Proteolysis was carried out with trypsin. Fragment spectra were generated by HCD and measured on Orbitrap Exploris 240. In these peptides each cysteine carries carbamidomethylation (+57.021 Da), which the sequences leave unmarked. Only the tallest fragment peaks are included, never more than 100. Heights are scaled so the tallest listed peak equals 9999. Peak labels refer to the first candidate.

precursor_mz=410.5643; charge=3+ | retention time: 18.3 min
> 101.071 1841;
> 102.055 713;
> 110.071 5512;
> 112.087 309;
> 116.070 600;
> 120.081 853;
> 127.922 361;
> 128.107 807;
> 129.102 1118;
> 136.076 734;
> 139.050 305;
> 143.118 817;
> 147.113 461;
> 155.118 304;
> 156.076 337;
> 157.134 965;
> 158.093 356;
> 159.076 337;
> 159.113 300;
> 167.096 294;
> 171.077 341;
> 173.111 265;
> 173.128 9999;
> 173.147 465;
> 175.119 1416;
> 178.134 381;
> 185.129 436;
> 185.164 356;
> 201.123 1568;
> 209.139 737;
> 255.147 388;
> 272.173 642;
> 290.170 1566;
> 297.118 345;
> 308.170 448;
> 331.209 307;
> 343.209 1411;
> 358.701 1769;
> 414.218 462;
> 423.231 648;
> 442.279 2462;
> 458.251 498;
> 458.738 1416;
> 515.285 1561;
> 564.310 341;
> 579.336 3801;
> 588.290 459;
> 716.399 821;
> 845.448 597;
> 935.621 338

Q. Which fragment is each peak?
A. 175.119 is y(1)+ +R; 272.173 is y(2)+ +P; 343.209 is y(3)+ +A; 442.279 is y(4)+ +V; 579.336 is y(5)+ +H; 290.170 is y(5)++; 716.399 is y(6)+ +H; 358.701 is y(6)++; 845.448 is y(7)+ +Q[+0.9840]; 458.738 is y(8)++ +A; 515.285 is y(9)++ +I; 201.123 is b(2)+ +TV; 158.093 is y(1)-NH3+; 255.147 is y(2)-NH3+; 173.128 is a(2)+; 157.134 is internal IA-CO; 185.129 is internal IA; 308.170 is internal HVA; 110.071 is imm. H; 112.087 is imm. R-NH3

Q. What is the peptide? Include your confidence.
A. TVIAQ[+0.9840]HHVAPR
Certainty: confident

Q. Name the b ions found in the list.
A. b2.